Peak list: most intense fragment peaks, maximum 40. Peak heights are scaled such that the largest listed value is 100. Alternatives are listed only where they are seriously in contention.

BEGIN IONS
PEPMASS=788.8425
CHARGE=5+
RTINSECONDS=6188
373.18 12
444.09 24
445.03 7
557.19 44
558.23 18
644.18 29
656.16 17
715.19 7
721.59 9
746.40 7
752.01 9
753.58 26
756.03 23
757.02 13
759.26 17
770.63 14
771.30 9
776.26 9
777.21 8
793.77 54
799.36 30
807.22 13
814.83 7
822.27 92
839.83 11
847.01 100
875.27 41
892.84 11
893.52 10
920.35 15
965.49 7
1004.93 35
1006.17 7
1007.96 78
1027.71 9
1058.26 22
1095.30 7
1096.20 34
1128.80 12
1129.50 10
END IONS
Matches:
  (+229.16)-TLSYLLPAIVHINHQPFLERGDGPIC(+57.02)LVLAPTR [high, 90%]
Calculated mass: 3939.1760 Da
Bonds covered: 8 of 32
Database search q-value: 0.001
From protein: Probable ATP-dependent RNA helicase DDX5 (Ddx5, Q61656)
Position in protein: 145-177
Species: Mus musculus
Matched peaks: 557.19 is y5, 444.09 is y4 or b2, 558.23 is y5 M+1, 759.26 is y20+++, 656.16 is y6, 920.35 is b6, 807.22 is b5, 373.18 is y3, 1129.50 is y20-H2O++, 776.26 is b12++, 965.49 is b15++

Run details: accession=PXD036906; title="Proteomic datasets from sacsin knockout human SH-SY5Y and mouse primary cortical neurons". Sample: Mus musculus. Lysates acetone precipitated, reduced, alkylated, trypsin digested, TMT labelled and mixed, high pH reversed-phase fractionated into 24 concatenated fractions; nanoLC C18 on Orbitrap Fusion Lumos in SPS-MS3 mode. Digestion enzyme: trypsin. Fragmentation mode: CID. Expect fragment mass errors of up to 0.5 m/z.